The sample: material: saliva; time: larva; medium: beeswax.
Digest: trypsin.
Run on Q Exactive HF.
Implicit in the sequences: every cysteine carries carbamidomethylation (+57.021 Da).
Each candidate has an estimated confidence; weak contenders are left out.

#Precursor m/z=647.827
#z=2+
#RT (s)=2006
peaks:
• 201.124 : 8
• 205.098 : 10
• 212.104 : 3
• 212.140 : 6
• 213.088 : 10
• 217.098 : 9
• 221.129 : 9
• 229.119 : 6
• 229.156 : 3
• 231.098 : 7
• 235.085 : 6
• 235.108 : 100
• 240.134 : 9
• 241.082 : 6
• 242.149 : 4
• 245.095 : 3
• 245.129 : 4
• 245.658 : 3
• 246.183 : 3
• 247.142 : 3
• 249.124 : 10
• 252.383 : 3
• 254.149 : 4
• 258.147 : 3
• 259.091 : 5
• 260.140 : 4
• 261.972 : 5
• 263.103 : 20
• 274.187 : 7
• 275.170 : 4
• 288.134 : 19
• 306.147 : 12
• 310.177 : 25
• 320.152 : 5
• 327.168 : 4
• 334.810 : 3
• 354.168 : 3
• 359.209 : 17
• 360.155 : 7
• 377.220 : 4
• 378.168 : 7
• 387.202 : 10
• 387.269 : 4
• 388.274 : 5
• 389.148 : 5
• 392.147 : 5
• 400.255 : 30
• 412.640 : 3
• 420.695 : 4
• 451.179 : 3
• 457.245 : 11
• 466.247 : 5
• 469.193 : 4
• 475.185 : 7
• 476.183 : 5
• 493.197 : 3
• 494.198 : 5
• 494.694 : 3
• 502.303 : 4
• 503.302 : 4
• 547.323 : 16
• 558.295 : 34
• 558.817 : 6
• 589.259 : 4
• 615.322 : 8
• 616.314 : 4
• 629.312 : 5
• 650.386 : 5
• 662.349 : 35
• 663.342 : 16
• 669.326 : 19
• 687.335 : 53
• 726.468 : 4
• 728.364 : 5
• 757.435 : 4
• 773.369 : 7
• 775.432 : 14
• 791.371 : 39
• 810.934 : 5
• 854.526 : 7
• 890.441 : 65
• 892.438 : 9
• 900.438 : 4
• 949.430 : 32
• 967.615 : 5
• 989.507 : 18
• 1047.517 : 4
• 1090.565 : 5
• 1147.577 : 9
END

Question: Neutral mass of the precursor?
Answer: With 1.00728 as the proton mass, (m/z − 1.00728) × 2 = 1293.639 Da.

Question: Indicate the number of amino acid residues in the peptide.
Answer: 11 residues.

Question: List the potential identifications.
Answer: FGTVVECDIVR
Certainty: 99%

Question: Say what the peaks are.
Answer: 205.098 b2, 240.134 internal GTV-18, 258.147 internal GTV, 274.187 y2, 288.134 b3-18, 306.147 b3, 387.202 b4-18, 387.269 y3, 389.148 internal VEC, 502.303 y4, 615.322 b6-18, 773.369 y6-18, 791.371 y6, 890.441 y7, 989.507 y8, 1090.565 y9, 1147.577 y10

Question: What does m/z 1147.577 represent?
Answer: m/z 1147.577 corresponds to y10, i.e. the last 10 residues (GTVVECDIVR), charge 1+.